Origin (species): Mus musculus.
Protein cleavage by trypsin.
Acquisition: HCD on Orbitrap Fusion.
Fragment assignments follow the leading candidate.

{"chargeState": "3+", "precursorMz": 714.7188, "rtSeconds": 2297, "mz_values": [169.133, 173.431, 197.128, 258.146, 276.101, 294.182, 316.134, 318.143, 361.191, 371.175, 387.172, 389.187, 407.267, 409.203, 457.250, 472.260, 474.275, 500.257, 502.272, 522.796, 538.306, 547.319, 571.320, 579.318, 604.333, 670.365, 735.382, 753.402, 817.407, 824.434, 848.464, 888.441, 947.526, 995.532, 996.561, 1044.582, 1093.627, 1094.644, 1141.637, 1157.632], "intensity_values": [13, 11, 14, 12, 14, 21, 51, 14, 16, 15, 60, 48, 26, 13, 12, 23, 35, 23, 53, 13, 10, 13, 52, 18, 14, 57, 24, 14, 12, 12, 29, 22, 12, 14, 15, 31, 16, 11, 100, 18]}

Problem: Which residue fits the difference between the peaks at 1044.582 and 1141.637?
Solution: The peaks are 97.055 apart, matching proline (P) with residue mass 97.053.

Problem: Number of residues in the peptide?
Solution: A total of 20 residues.

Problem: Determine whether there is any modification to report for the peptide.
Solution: Yes. Reportable: oxidation on M3 and oxidation on M8.

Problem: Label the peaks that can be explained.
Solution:
y5	604.333
y6 +M	735.382
y7 +I	848.464
y8 +V	947.526
y8^2	474.275
y9 +P	1044.582
y9^2	522.796
y10 +P	1141.637
y10^2	571.320
b4	389.187
b5 +I	502.272
b7 +PA	670.365
b8 +M[+15.9949]	817.407
b9 +A	888.441
y2-18	258.146
b4-18	371.175
b8-64	753.402
b9-64	824.434
a4	361.191
internal PV-28	169.133
internal PV	197.128
internal GM[+15.9949]A	276.101
internal PPV	294.182
internal PAM[+15.9949]	316.134
internal PAM[+15.9949]A	387.172
internal IPPV	407.267
internal PAM[+15.9949]AI	500.257
internal PPVIM	538.306

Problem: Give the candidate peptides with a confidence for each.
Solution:
  IGM[+15.9949]AIPAM[+15.9949]AIPPVIMNTLEK, 0.99